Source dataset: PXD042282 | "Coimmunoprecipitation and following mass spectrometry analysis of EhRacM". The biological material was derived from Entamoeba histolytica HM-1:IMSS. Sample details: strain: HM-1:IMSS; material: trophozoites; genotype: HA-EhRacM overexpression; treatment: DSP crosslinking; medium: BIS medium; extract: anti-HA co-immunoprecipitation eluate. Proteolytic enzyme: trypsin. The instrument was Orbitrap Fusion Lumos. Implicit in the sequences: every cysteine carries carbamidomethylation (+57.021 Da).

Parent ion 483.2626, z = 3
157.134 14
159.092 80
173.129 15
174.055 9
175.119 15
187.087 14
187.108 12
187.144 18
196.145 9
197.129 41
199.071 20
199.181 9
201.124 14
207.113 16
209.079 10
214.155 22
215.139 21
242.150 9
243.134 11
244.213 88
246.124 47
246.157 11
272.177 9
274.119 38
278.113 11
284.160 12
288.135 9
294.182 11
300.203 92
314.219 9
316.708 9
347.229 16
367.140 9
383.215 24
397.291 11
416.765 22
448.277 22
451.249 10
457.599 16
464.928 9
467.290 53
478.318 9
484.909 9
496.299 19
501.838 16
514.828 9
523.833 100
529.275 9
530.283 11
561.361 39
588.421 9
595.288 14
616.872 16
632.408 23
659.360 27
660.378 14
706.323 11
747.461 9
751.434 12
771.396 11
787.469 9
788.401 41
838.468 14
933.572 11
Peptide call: QLFSAIEYLHAR
How sure: 99%
Mods: none
Formula: C67H102N18O18
Mass error: +2.8 ppm
Share of listed intensity explained: 16%
Backbone bonds with an ion: 9 of 11
Protein: cyclin-dependent kinase (EHI_105300, C4M134)
Protein positions: 124-135
Taxon: Entamoeba histolytica
Neutral mass: 1446.766 Da
Stretches of unproven order: Q1-L2, S4-A5
Peak annotations:
157.134 14 n/a
159.092 80 n/a
173.129 15 n/a
174.055 9 n/a
175.119 15 y1
187.087 14 n/a
187.108 12 n/a
187.144 18 n/a
196.145 9 n/a
197.129 41 n/a
199.071 20 n/a
199.181 9 n/a
201.124 14 n/a
207.113 16 n/a
209.079 10 n/a
214.155 22 a2
215.139 21 n/a
242.150 9 b2
243.134 11 n/a
244.213 88 n/a
246.124 47 n/a
246.157 11 y2
272.177 9 n/a
274.119 38 n/a
278.113 11 n/a
284.160 12 n/a
288.135 9 n/a
294.182 11 n/a
300.203 92 n/a
314.219 9 n/a
316.708 9 n/a
347.229 16 n/a
367.140 9 n/a
383.215 24 y3
397.291 11 n/a
416.765 22 n/a
448.277 22 n/a
451.249 10 y7²⁺
457.599 16 n/a
464.928 9 n/a
467.290 53 n/a
478.318 9 n/a
484.909 9 n/a
496.299 19 y4
501.838 16 n/a
514.828 9 n/a
523.833 100 n/a
529.275 9 b5-H2O
530.283 11 y9²⁺
561.361 39 n/a
588.421 9 n/a
595.288 14 n/a
616.872 16 n/a
632.408 23 n/a
659.360 27 y5
660.378 14 b6
706.323 11 n/a
747.461 9 n/a
751.434 12 n/a
771.396 11 n/a
787.469 9 n/a
788.401 41 y6
838.468 14 n/a
933.572 11 n/a